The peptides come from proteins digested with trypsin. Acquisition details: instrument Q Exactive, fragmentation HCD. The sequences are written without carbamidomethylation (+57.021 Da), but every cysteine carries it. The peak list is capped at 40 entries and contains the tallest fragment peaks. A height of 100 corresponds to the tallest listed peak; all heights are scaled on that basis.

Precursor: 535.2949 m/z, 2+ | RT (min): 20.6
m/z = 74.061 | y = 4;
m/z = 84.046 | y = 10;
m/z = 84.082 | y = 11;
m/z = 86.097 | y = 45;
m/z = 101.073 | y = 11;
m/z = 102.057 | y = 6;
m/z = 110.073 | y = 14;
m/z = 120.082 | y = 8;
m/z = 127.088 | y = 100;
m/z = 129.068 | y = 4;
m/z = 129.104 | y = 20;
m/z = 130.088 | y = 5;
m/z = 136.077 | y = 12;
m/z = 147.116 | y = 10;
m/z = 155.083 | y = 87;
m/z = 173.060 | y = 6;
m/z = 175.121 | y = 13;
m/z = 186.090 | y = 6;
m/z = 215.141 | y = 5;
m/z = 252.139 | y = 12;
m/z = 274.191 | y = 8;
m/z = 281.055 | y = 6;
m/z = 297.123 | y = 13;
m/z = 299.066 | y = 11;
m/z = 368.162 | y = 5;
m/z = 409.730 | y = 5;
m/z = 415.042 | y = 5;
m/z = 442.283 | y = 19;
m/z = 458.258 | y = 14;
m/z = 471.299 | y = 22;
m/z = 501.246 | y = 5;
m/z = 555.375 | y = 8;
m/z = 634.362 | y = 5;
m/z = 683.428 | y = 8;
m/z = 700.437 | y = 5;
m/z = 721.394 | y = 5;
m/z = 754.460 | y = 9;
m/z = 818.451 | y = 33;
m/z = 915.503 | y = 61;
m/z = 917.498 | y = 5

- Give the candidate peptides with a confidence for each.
  GPPPSYPNLK - 99%

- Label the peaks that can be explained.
  84.082 (K-NH3 immonium), 86.097 (L/I immonium), 127.088 (a2), 129.104 (y1-H2O), 130.088 (y1-NH3), 136.077 (Y immonium), 147.116 (y1), 155.083 (b2), 252.139 (b3), 409.730 (y7++), 458.258 (y8++), 471.299 (y4), 634.362 (y5), 721.394 (y6), 818.451 (y7), 915.503 (y8)

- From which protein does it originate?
  Splicing factor 3B subunit 2 (SF3B2, Q13435), residues 640 to 649.